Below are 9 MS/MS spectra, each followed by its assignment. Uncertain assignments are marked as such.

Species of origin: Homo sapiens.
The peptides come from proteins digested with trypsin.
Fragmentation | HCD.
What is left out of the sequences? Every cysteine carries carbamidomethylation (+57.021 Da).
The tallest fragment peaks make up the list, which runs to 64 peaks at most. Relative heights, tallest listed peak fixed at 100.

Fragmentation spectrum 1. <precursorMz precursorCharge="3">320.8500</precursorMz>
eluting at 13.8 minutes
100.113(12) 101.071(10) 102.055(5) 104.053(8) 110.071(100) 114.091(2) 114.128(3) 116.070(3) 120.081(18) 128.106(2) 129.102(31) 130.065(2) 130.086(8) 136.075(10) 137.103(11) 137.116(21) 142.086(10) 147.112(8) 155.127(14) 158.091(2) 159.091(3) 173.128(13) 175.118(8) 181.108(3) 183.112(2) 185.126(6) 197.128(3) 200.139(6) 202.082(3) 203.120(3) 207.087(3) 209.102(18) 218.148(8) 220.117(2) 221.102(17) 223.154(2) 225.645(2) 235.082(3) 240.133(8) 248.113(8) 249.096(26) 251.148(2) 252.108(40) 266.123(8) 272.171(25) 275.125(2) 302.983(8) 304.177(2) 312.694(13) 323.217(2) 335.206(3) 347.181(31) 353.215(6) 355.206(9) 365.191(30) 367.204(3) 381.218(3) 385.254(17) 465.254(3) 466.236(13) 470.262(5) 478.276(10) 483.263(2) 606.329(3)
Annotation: [(147.112, "y1 +K"), (218.148, "y2 +A"), (355.206, "y3 +H"), (483.263, "y4 +Q"), (252.108, "b2 +HN"), (365.191, "b3 +L"), (478.276, "b4 +I"), (606.329, "b5 +Q"), (129.102, "y1-H2O"), (130.086, "y1-NH3"), (200.139, "y2-H2O"), (465.254, "y4-H2O"), (466.236, "y4-NH3"), (235.082, "b2-NH3"), (347.181, "b3-H2O"), (101.071, "immonium Q"), (110.071, "immonium H")]
Proposed peptides:
1. HNLIQHAK	99%
Explained intensity: 47%; Bond coverage: 6 of 7

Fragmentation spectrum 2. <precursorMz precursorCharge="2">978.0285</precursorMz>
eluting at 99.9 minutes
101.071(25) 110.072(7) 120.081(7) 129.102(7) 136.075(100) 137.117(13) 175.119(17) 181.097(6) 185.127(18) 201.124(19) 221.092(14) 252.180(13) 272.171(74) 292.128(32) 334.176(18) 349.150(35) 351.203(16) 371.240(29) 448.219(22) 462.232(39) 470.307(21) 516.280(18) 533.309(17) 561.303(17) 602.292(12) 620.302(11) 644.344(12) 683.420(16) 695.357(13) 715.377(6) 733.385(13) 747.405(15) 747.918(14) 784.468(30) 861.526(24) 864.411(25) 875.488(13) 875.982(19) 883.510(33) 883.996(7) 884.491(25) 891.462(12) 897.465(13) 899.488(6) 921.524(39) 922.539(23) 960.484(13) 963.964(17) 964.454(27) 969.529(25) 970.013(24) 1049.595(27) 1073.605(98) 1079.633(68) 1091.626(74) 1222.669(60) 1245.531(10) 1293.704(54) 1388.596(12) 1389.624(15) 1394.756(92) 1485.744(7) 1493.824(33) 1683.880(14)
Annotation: [(175.119, "y1 +R"), (272.171, "y2 +P"), (371.240, "y3 +V"), (470.307, "y4 +V"), (683.420, "y6 +NV"), (784.468, "y7 +T"), (921.524, "y8 +H"), (1091.626, "y10 +IG"), (1222.669, "y11 +M"), (1293.704, "y12 +A"), (1394.756, "y13 +T"), (1493.824, "y14 +V"), (747.405, "y14++"), (334.176, "b3 +IGY"), (462.232, "b4 +Q"), (561.303, "b5 +V"), (733.385, "b7 +TA"), (1485.744, "b14"), (1683.880, "b16 +VV"), (1073.605, "y10-H2O"), (644.344, "b6-H2O"), (715.377, "b7-H2O"), (960.484, "b9-NH3"), (533.309, "a5"), (201.124, "int VT"), (221.092, "int GY"), (292.128, "int YQ"), (349.150, "int GYQ"), (448.219, "int GYQV"), (101.071, "immonium Q"), (110.072, "immonium H"), (136.075, "immonium Y")]
Proposed peptides:
1. IGYQVTAMIGHTNVVVPR	99%
Explained intensity: 65%; Bond coverage: 13 of 17

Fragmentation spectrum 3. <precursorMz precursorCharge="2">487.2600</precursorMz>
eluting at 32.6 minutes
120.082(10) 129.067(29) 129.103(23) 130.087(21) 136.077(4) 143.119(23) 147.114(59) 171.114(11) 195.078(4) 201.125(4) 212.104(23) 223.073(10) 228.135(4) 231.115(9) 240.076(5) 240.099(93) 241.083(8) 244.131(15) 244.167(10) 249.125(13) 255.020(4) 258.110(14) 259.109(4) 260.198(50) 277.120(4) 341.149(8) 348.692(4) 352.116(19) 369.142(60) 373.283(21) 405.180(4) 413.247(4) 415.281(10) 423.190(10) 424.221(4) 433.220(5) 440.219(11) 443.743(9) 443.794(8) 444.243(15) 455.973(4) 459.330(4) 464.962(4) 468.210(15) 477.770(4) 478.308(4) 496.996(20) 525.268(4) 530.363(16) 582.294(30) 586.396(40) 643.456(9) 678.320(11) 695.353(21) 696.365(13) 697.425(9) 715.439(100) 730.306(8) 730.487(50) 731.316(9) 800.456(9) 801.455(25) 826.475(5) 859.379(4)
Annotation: [(147.114, "y1 +K"), (260.198, "y2 +L"), (373.283, "y3 +I"), (244.167, "y4++ +N"), (586.396, "y5 +V"), (715.439, "y6 +E"), (258.110, "b2 +EQ"), (129.103, "y1-H2O"), (130.087, "y1-NH3"), (697.425, "y6-H2O"), (826.475, "y7-NH3"), (413.247, "y7-H2O++"), (240.099, "b2-H2O"), (241.083, "b2-NH3"), (369.142, "b3-H2O"), (468.210, "b4-H2O"), (477.770, "prec-H2O++"), (228.135, "int NI")]
Proposed peptides:
1. EQEVNILK at M+1	90%
Explained intensity: 51%; Bond coverage: 6 of 7

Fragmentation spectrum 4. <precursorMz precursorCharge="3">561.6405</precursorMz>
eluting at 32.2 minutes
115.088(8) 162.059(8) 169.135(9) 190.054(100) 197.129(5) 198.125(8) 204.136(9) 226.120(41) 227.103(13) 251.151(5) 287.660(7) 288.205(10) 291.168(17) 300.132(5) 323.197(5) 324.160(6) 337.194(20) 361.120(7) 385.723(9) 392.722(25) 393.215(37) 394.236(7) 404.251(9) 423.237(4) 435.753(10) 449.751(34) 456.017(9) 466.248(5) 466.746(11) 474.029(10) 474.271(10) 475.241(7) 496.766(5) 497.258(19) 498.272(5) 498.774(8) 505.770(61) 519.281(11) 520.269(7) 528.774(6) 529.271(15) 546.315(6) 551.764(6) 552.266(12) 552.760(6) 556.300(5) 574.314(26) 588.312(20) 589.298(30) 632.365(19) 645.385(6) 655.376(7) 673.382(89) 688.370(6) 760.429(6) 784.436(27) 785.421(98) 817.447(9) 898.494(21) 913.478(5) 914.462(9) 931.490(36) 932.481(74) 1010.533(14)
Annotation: [(288.205, "y2 +IR"), (474.271, "y4 +GE"), (589.298, "y5 +N(deam)"), (688.370, "y6 +V"), (785.421, "y7 +P"), (393.215, "y7++"), (913.478, "y8 +Q"), (1010.533, "y9 +P"), (505.770, "y9++"), (251.151, "b2 +LH"), (475.241, "b4 +SH"), (574.314, "b5 +V"), (287.660, "b5++"), (673.382, "b6 +V"), (337.194, "b6++"), (385.723, "b7++ +P"), (898.494, "b8 +Q"), (449.751, "b8++"), (498.272, "b9++ +P"), (496.766, "y9-H2O++"), (497.258, "y9-NH3++"), (556.300, "b5-H2O"), (655.376, "b6-H2O"), (546.315, "a5"), (645.385, "a6"), (169.135, "int VP-CO"), (197.129, "int VP"), (198.125, "int PQ-CO"), (226.120, "int PQ"), (423.237, "int SHVV")]
Proposed peptides:
1. LHSHVVPQPVN(deam)GEIR	99%
Explained intensity: 53%; Bond coverage: 10 of 14

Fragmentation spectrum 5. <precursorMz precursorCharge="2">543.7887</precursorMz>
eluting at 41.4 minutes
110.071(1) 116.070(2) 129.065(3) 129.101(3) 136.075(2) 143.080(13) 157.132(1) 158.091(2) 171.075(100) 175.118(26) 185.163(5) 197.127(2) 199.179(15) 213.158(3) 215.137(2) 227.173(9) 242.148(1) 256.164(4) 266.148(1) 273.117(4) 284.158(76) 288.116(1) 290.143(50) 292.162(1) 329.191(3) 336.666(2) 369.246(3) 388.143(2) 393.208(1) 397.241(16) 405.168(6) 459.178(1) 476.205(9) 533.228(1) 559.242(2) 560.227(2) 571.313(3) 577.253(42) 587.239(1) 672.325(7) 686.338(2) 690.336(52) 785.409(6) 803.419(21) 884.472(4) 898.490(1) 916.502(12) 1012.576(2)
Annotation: [(175.118, "y1 +R"), (290.143, "y2 +D"), (405.168, "y3 +D"), (476.205, "y4 +A"), (577.253, "y5 +T"), (690.336, "y6 +L"), (803.419, "y7 +L"), (916.502, "y8 +L"), (171.075, "b1 +(ac)-Q"), (284.158, "b2 +L"), (397.241, "b3 +L"), (158.091, "y1-NH3"), (273.117, "y2-NH3"), (388.143, "y3-NH3"), (459.178, "y4-NH3"), (559.242, "y5-H2O"), (560.227, "y5-NH3"), (672.325, "y6-H2O"), (336.666, "y6-H2O++"), (785.409, "y7-H2O"), (393.208, "y7-H2O++"), (898.490, "y8-H2O"), (266.148, "b2-H2O"), (143.080, "a1"), (256.164, "a2"), (369.246, "a3"), (197.127, "int LT-H2O"), (199.179, "int LL-CO"), (215.137, "int LT"), (227.173, "int LL"), (288.116, "int TAD")]
Proposed peptides:
1. (ac)-QLLLTADDR	99%
Explained intensity: 93%; Bond coverage: 8 of 8

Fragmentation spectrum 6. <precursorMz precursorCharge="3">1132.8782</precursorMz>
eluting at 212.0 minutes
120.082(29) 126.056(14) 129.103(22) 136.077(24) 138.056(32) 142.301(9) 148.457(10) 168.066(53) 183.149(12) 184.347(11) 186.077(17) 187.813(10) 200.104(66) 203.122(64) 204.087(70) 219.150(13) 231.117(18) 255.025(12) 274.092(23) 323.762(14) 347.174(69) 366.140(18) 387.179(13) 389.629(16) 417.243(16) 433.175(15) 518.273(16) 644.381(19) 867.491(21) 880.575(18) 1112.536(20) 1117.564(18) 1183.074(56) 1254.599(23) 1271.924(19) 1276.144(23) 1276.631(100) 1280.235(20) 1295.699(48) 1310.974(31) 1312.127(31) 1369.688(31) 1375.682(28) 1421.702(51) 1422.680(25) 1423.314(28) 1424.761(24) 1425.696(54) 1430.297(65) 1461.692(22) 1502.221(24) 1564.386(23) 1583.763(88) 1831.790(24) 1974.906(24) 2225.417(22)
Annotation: [(417.243, "y3 +EIR"), (644.381, "y5 +LN"), (1421.702, "y11"), (1183.074, "y19++"), (1425.696, "y23++"), (231.117, "b2 +MV"), (433.175, "b4 +SD"), (1974.906, "b17"), (203.122, "a2"), (136.077, "immonium Y")]
Proposed peptides:
1. MVSDINNAWGCLEQVEKGYEEWLLNEIR at M+1	90%
Explained intensity: 20%; Bond coverage: 7 of 27

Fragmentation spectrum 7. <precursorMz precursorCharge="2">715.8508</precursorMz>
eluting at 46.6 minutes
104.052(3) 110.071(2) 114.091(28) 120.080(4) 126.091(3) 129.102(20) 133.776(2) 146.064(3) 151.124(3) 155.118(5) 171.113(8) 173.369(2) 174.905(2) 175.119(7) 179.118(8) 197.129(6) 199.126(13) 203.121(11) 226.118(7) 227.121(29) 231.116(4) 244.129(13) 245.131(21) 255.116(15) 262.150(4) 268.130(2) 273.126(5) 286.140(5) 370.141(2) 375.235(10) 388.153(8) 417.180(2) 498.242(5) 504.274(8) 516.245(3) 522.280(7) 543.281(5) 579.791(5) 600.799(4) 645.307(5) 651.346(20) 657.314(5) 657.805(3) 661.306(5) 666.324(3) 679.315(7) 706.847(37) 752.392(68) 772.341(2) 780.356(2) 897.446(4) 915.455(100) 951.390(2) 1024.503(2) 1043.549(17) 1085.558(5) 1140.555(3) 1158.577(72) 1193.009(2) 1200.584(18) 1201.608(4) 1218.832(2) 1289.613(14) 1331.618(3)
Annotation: [(175.119, "y1 +R"), (262.150, "y2 +S"), (375.235, "y3 +L"), (504.274, "y4 +E"), (651.346, "y5 +F"), (752.392, "y6 +T"), (915.455, "y7 +Y"), (1043.549, "y8 +K"), (522.280, "y8++"), (1158.577, "y9 +D"), (579.791, "y9++"), (1289.613, "y10 +M"), (645.307, "y10++"), (273.126, "b2 +(ac)-VM"), (388.153, "b3 +D"), (516.245, "b4 +K"), (679.315, "b5 +Y"), (780.356, "b6 +T"), (897.446, "y7-H2O"), (1140.555, "y9-H2O"), (255.116, "b2-H2O"), (370.141, "b3-H2O"), (498.242, "b4-H2O"), (661.306, "b5-H2O"), (114.091, "a1"), (245.131, "a2"), (706.847, "prec-H2O++"), (244.129, "int DK"), (104.052, "immonium M"), (120.080, "immonium F")]
Proposed peptides:
1. (ac)-VMDKYTFELSR	99%
Explained intensity: 72%; Bond coverage: 10 of 10

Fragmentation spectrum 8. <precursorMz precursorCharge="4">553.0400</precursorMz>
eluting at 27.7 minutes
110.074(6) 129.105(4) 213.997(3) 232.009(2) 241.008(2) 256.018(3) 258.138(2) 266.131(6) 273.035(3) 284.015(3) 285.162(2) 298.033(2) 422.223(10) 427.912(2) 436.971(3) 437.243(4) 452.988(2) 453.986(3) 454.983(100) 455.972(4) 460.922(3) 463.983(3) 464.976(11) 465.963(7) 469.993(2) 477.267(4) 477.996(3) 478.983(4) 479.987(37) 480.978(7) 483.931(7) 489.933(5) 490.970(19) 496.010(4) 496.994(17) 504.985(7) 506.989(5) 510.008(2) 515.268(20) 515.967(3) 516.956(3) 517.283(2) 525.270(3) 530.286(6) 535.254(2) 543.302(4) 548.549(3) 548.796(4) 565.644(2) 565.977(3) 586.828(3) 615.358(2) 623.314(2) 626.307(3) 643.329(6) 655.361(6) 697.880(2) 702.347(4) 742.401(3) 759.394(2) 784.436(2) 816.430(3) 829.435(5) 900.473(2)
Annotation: [(463.983, "y17++++"), (816.430, "b8"), (586.828, "b11++ +KDI"), (525.270, "b5-H2O"), (110.074, "immonium H")]
Proposed peptides:
1. VRTGESSVKDIHASVQPNER	60%

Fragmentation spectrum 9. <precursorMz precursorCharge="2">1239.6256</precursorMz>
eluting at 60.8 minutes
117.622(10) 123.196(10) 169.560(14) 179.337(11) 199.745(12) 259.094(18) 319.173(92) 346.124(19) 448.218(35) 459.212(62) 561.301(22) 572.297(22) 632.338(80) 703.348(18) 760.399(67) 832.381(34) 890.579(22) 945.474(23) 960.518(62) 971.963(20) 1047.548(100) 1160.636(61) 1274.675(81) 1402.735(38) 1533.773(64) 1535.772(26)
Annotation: [(319.173, "y3 +GSR"), (448.218, "y4 +E"), (561.301, "y5 +L"), (632.338, "y6 +A"), (760.399, "y7 +Q"), (960.518, "y9 +SI"), (1047.548, "y10 +S"), (1160.636, "y11 +L"), (1274.675, "y12 +N"), (1402.735, "y13 +Q"), (1533.773, "y14 +M"), (459.212, "b4"), (572.297, "b5 +I"), (832.381, "b7 +ME"), (945.474, "b8 +I"), (259.094, "int EE"), (346.124, "int SEE")]
Proposed peptides:
1. LSEEIMEIMQNLSSIQALEGSR	99%
Explained intensity: 86%; Bond coverage: 14 of 21